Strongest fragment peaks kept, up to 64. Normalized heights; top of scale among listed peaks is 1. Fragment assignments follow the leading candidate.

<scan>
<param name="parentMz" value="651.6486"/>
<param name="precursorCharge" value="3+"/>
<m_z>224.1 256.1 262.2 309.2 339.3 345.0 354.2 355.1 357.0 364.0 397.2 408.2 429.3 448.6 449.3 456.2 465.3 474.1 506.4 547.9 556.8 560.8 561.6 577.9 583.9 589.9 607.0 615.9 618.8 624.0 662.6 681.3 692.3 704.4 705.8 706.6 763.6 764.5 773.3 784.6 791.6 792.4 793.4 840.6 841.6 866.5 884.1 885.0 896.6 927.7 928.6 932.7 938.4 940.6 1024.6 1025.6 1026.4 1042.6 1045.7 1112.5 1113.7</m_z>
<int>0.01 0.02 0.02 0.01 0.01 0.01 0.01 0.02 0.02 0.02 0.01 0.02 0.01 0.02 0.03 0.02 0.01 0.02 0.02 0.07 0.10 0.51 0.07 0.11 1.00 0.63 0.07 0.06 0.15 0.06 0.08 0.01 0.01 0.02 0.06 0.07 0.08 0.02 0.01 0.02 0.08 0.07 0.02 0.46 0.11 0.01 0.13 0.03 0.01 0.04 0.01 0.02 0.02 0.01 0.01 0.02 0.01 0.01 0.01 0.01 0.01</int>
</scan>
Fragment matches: {"y9^2": 506.4, "y10^2": 556.8, "y12^2": 662.6, "y13^2": 705.8, "y14^2": 763.6, "y16^2": 840.6, "y16^3": 560.8, "y17^2": 884.1, "y17^3": 589.9, "y18^2": 927.7, "y18^3": 618.8, "y10-18^2": 547.9, "y17-18^3": 583.9}
Peptide: VSSPGDSPNTDGIHLQNSK
Confidence: high
Other candidates: none
Formula: C80H129N25O32 | Calculated mass: 1951.9235 Da | Error: +0.2 ppm | Matched intensity: 72% | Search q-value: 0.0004 | Precursor neutral mass: 1951.924 Da | Order not fixed by the main ion series: P4-G5, P8-N9, D11-K19

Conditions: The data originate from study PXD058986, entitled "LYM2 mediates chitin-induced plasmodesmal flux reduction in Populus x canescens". Species of origin: Populus tremula x Populus alba. The study asks whether poplar LYM2 paralogs and PcLYM2-2 splice variants are made as proteins and bind chitin. Leaf protein extracts of soil-grown grey poplar were enriched on chitin magnetic beads, and the pull-downs were separated by SDS-PAGE, digested in-gel and analysed by LC-MS/MS; there is no control group. Sample conditions: strain: INRA 717-1B4; material: leaf; extract: chitin bead affinity pull-down, SDS-PAGE gel slice in-gel tryptic digest. Proteins were proteolysed with trypsin. Measured on LTQ Orbitrap Velos. The fragment scans are low resolution (about ±0.5 m/z).